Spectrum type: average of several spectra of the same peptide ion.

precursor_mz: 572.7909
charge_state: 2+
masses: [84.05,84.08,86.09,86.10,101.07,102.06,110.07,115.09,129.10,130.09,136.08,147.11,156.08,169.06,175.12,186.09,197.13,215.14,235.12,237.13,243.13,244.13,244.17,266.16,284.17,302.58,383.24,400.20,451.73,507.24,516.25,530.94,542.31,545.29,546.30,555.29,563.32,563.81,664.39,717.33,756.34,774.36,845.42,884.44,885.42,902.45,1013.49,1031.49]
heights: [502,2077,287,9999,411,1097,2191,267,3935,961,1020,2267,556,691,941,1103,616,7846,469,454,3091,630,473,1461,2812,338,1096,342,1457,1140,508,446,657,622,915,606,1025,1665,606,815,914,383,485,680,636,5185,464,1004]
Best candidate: LEGGNQYVHK
Probability: 0.99
Calculated mass: 1143.5673 Da; Residues the ladder does not order: G4-Q6
Assigned peaks:
84.05  immonium E-18
84.08  immonium K-17
86.10  immonium L/I
101.07  immonium Q
102.06  immonium E
110.07  immonium H
129.10  y1-18
130.09  y1-17
136.08  immonium Y
147.11  y1
215.14  a2
237.13  VH internal
243.13  b2
244.13  b2 iso1
266.16  y2-18
284.17  y2
383.24  y3
400.20  YVH internal
451.73  y8^2+
507.24  y9-18^2+
516.25  y9^2+
546.30  y4
845.42  y7
885.42  y8-17
902.45  y8
1013.49  y9-18
1031.49  y9

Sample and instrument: The sample was obtained from Escherichia coli. Fragmentation type: HCD.